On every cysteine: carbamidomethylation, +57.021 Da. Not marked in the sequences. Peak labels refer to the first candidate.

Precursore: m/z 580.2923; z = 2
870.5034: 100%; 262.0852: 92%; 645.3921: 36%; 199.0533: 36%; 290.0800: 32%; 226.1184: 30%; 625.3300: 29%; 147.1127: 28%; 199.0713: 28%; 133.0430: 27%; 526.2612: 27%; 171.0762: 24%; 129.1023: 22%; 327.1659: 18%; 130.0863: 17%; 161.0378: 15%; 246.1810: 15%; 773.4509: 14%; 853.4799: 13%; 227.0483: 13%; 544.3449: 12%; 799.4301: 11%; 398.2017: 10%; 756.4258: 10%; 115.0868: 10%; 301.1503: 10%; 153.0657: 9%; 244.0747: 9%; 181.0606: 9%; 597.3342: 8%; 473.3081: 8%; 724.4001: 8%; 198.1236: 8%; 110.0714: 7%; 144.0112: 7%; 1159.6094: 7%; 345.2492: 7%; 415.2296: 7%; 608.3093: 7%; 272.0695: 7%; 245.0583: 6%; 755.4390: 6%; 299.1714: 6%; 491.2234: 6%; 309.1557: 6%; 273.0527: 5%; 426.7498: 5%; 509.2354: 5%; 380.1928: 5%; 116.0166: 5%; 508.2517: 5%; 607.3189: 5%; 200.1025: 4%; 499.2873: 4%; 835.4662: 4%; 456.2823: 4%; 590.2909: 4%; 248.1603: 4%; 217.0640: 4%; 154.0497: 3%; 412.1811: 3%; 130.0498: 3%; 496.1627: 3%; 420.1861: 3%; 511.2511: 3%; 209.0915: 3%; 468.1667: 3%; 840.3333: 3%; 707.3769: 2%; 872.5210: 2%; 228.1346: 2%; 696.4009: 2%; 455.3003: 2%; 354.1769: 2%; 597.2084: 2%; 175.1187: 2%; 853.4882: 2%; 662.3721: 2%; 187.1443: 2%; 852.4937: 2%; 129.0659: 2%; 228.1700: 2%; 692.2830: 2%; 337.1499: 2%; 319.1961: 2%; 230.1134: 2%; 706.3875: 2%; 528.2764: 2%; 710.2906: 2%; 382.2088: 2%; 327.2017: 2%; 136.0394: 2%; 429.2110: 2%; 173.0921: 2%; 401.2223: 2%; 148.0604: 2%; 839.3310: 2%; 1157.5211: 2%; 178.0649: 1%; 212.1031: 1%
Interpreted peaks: 129.10 y1-H2O, 130.09 y1-NH3, 133.04 a1, 147.11 y1, 173.09 int(TA), 198.12 int(PQ-CO), 200.10 int(AQ), 212.10 int(QT-H2O), 226.12 int(PQ), 228.13 int(QV), 228.17 y2-H2O, 230.11 int(QT), 246.18 y2, 262.09 a2, 272.07 b2-H2O, 290.08 b2, 299.17 int(AQV), 301.15 int(QTA), 309.16 int(PQT-H2O), 327.17 int(PQT), 327.20 int(QVV), 345.25 y3, 398.20 int(PQTA), 426.75 y8-H2O^2, 429.21 int(QTAQ), 455.30 y4-H2O, 456.28 y4-NH3, 473.31 y4, 526.26 int(PQTAQ), 544.34 y5, 625.33 int(PQTAQV), 645.39 y6, 755.44 y7-H2O, 756.43 y7-NH3, 773.45 y7, 852.49 y8-H2O, 853.48 y8-NH3, 870.50 y8
Plausible peptides: {"CEPQTAQVVK": "high"}
Modifications: only the fixed ones
Share of listed intensity explained: 64%
Bonds covered: 8 of 9
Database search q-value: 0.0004
Organism: Spodoptera frugiperda

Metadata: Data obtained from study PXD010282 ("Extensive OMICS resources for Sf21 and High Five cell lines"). Species listed for the study: Spodoptera frugiperda and Trichoplusia ni. Experimental condition: strain: Sf21; material: cells; extract: tryptic peptides, high pH reversed-phase prefractionated; method: MaxQuant Andromeda peak list, HCD FTMS. Protease used: trypsin. Processing: isotope clusters collapsed and converted to charge 1; other peaks left as measured.